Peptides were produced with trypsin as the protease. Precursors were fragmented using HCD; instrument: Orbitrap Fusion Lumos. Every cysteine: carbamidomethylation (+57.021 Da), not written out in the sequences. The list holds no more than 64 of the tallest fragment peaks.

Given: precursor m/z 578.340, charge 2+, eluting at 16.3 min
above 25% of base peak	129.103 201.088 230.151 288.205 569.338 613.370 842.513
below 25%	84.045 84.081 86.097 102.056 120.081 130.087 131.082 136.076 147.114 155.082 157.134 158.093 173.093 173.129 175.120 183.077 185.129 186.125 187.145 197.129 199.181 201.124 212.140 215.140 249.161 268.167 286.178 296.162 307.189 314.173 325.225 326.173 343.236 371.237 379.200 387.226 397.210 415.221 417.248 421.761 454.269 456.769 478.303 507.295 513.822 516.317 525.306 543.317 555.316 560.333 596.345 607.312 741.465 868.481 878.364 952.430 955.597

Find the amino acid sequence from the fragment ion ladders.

Precursor record: m/z 578.340 | charge 2+ | neutral mass 1154.665 Da.

y ladder from the C-terminus, baseline water + proton = 19.018:
y1 175.120: +156.102 = R
y2 288.205: +113.085 = L/I
y3 417.248: +129.043 = E
y4 516.317: +99.069 = V
y5 613.370: +97.053 = P
y6 741.465: +128.095 = K
y7 842.513: +101.048 = T
y8 955.597: +113.084 = L/I
Gap between the last y ion and the whole peptide (MH+): 200.08 = a gap (could be A + E, in either order)

Start at 1.007 (a proton) and follow the b series from the N-terminus:
b2 201.088: +200.081 = a gap (could be A + E, in either order)
b3 314.173: +113.085 = L/I
b4 415.221: +101.048 = T
b5 543.317: +128.096 = K
b? 868.481: +325.164 = residues left unassigned
Taking water and the last b ion from MH+ leaves 269.18 = a gap (could be L/I + R, in either order)

What the steps support is [200.081]LTKPVELR; they leave the rest open. L stands for leucine or isoleucine, which have the same mass.

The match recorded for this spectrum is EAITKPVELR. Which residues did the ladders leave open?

200.081: EA, 200.080 by calculation
Calculated mass 1154.666 Da; observed 1154.665 Da.

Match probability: 0.99
Assignments: 175.12 y1, 288.21 y2, 417.25 y3, 516.32 y4, 613.37 y5, 307.19 y5²⁺, 741.47 y6, 371.24 y6²⁺, 842.51 y7, 421.76 y7²⁺, 955.60 y8, 478.30 y8²⁺, 513.82 y9²⁺, 201.09 b2, 314.17 b3, 415.22 b4, 543.32 b5, 868.48 b8, 158.09 y1-NH3, 596.35 y5-NH3, 183.08 b2-H2O, 296.16 b3-H2O, 397.21 b4-H2O, 525.31 b5-H2O, 102.06 a1, 173.09 a2, 286.18 a3, 387.23 a4, 569.34 parent-H2O²⁺, 157.13 internal-AI-CO, 185.13 internal-AI, 187.15 internal-IT-CO, 197.13 internal-PV, 212.14 internal-TK-H2O, 215.14 internal-IT, 230.15 internal-TK, 325.23 internal-KPV, 326.17 internal-PVE, 343.24 internal-ITK, 454.27 internal-KPVE, 84.05 imm. E-H2O, 84.08 imm. K-NH3, 86.10 imm. L/I